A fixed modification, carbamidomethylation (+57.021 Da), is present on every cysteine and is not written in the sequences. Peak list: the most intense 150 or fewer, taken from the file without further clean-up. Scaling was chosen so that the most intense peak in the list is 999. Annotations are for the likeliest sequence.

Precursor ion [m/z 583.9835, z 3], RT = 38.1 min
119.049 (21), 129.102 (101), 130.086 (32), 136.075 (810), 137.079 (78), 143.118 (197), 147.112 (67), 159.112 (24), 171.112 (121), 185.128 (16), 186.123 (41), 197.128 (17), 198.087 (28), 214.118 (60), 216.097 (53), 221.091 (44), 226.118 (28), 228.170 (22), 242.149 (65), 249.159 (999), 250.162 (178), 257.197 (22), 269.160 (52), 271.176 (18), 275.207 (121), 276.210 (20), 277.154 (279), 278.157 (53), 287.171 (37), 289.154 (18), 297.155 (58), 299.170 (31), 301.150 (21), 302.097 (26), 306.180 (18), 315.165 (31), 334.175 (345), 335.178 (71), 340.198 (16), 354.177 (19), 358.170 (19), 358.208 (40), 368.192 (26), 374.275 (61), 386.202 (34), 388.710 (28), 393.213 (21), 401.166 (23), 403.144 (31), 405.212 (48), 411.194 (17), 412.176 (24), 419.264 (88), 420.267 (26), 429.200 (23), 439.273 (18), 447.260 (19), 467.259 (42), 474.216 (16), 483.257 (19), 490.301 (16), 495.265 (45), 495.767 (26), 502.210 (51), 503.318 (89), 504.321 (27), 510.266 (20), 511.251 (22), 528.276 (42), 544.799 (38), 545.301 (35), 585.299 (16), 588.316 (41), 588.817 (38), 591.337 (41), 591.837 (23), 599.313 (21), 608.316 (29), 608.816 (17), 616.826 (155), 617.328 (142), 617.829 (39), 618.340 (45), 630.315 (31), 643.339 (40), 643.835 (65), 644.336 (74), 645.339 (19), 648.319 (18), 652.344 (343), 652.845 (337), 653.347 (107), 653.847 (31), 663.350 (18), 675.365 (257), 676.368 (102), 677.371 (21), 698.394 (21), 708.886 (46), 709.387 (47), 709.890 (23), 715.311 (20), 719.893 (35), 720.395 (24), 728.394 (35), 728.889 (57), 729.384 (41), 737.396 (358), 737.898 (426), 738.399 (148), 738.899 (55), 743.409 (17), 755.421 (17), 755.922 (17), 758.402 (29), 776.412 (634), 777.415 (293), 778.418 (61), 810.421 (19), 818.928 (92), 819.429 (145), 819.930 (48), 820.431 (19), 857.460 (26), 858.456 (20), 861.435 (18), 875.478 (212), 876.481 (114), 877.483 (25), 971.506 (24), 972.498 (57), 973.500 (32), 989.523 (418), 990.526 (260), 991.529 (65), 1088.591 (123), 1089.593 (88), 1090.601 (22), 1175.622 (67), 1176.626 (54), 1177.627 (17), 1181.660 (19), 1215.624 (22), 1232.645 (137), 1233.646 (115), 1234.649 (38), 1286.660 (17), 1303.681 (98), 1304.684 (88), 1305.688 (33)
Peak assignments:
249.16,a2
136.08,immonium Y
776.41,y7
737.90,y15++ iso1
989.52,y9
737.40,y15++
334.18,b3
652.34,y13++
652.85,y13++ iso1
777.42,y7 iso1
277.15,b2
990.53,y9 iso1
675.37,y6
875.48,y8
143.12,internal GI-CO
250.16,a2 iso1
616.83,y12++
738.40,y15++ iso2
819.43,y16++ iso1
617.33,y12++ iso1
1232.65,y12
1088.59,y10
171.11,internal GI
275.21,y2
1233.65,y12 iso1
876.48,y8 iso1
653.35,y13++ iso2
676.37,y6 iso1
129.10,y1-H2O
1303.68,y13
818.93,y16++
503.32,y4
419.26,a4
1304.68,y13 iso1
1089.59,y10 iso1
137.08,immonium Y iso1
644.34,b7-H2O
335.18,b3 iso1
147.11,y1
1175.62,y11
643.84,y13-NH3++
242.15,internal GIA
991.53,y9 iso2
778.42,y7 iso2
374.28,y3
214.12,internal VN
297.16,internal NVT-H2O
728.89,y15-NH3++
972.50,y9-NH3
738.90,y15++ iso3
1176.63,y11 iso1
278.16,b2 iso1
216.10,internal AGS
819.93,y16++ iso2
405.21,internal YGIA
709.39,y14++ iso1
708.89,y14++
495.27,y9++
618.34,y5
221.09,internal YG
186.12,internal VN-CO
588.32,y11++
729.38,y15-NH3++ iso1
643.34,y13-H2O++
617.83,y12++ iso2
1234.65,y12 iso2
544.80,y10++
588.82,y11++ iso1
728.39,y15-H2O++
545.30,y10++ iso1
1305.69,y13 iso2
973.50,y9-NH3 iso1
130.09,y1-NH3
403.14,internal TGDE
315.17,internal NVT
653.85,y13++ iso3
299.17,internal GIAG
608.32,y12-NH3++
758.40,y7-H2O
388.71,y7++
198.09,internal AGS-H2O
504.32,y4 iso1
302.10,internal GDE
495.77,y9++ iso1
420.27,a4 iso1
877.48,y8 iso2
971.51,y9-H2O
401.17,internal GDEV
709.89,y14++ iso2
228.17,internal VK
1215.62,y12-NH3
257.20,y2-H2O
1090.60,y10 iso2
677.37,y6 iso2
301.15,internal SVN
276.21,y2 iso1
810.42,y16-NH3++
447.26,b4
358.17,internal GSVN
645.34,b7-H2O iso1
820.43,y16++ iso3
306.18,a3
1177.63,y11 iso2
608.82,y12-NH3++ iso1
1286.66,y13-NH3
743.41,b8-H2O
185.13,internal IA
Plausible peptides:
* LYGIAGSVNVTGDEVKK (high)
PTMs: none; Calculated monoisotopic mass: 1748.9309 Da; Error: -1.3 ppm; Cleavages seen: 16 of 16; Protein's organism: Homo sapiens; Measured neutral mass: 1748.929 Da; Order not fixed by the main ion series: none

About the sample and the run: Sample origin: Homo sapiens. Dissociation method: HCD.